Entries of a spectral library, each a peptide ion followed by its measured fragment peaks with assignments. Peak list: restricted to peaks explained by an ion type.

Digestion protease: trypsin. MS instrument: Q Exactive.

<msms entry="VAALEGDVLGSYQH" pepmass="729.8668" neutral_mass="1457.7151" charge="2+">
<mzs>102.06 110.07 136.07 143.12 156.08 157.13 171.11 185.13 242.15 327.24 355.23 371.19 385.21 447.20 534.23 591.25 704.34 803.41 975.45 1086.48 1104.49 1217.59 1288.63</mzs>
<intensities>88 197 239 340 533 443 1000 340 667 84 89 98 190 158 149 659 179 120 504 136 380 107 96</intensities>
<assignment>"E immonium" "H immonium" "Y immonium" "a2+" "y1+" "internal AL-CO" "b2+" "internal AL" "b3+" "a4+" "b4+" "internal ALEG" "internal AALE" "y3+" "y4+" "y5+" "y6+" "y7+" "y9+" "y10-H2O+" "y10+" "y11+" "y12+"</assignment>
</msms>
Posterior probability: 99%

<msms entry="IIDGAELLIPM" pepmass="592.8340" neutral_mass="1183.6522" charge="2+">
<mzs>150.06 199.18 227.18 247.11 356.22 357.18 371.19 373.14 470.26 571.31 581.29 599.30 684.39 712.38 825.47</mzs>
<intensities>43 107 66 1000 33 35 55 61 43 63 91 432 35 131 32</intensities>
<assignment>"y1+" "a2+" "b2+" "y2+" "internal ELL" "internal IDGA" "internal GAEL" "internal DGAE" "b5+" "a6+" "b6-H2O+" "b6+" "a7+" "b7+" "b8+"</assignment>
</msms>
Posterior probability: 99%